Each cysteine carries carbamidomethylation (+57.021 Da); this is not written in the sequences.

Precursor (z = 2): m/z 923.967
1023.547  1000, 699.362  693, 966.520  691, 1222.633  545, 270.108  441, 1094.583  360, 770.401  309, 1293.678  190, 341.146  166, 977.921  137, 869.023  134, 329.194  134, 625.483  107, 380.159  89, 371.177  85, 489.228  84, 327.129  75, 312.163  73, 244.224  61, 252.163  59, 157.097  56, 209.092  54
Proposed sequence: VGQPGDAGAAGPVAPLCPGR [99%]
Modifications: only the fixed ones; Calculated mass: 1845.9156 Da; Share of listed intensity explained: 87%; Bond coverage: 10 of 19; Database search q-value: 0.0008; From protein: Alpha-2-HS-glycoprotein (Ahsg, P24090); Location: 327-346; Taxon: Rattus norvegicus; Measured neutral mass: 1845.919 Da; Residues whose order the peaks leave open: V1-G2, Q3-D6, G8-A9, P12-V13, P15-L16, P18-R20
Fragment assignments: 1023.547 -> y10; 699.362 -> y6; 966.520 -> y9; 1222.633 -> y13; 270.108 -> PGD internal; 1094.583 -> y11; 770.401 -> y7; 1293.678 -> y14; 341.146 -> PGDA internal; 329.194 -> y3; 371.177 -> PLC internal; 489.228 -> y4; 312.163 -> y3-NH3; 157.097 -> b2

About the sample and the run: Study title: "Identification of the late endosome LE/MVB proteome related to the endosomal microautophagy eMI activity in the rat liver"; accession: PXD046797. Organism: Rattus norvegicus. The protease used was trypsin.